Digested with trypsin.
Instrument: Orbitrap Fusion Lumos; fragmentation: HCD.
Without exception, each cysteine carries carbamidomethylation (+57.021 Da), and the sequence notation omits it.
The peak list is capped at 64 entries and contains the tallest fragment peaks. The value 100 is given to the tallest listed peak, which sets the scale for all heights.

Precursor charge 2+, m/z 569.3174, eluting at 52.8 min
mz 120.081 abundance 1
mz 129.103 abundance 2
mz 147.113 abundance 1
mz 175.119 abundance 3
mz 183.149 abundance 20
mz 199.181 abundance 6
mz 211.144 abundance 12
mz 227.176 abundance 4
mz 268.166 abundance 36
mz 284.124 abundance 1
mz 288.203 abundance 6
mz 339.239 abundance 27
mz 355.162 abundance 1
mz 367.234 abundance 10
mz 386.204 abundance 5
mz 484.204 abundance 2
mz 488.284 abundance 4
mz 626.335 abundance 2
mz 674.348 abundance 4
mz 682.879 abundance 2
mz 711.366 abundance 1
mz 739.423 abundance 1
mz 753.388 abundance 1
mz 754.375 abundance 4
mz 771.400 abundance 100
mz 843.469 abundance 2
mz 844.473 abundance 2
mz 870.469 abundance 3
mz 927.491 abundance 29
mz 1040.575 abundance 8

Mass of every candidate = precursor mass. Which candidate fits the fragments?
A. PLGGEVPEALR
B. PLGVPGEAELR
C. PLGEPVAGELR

PLGVPGEAELR, listed as B.

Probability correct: 99%
What each peak is: y1 (175.12) | a2 (183.15) | b2 (211.14) | b3 (268.17) | internal PGE (284.12) | y2 (288.20) | a4 (339.24) | internal PGEA (355.16) | b4 (367.23) | y7++ (386.20) | internal PGEAE (484.20) | y4 (488.28) | y6 (674.35) | y7-H2O (753.39) | y7-NH3 (754.38) | y7 (771.40) | y8 (870.47) | y9 (927.49) | y10 (1040.58)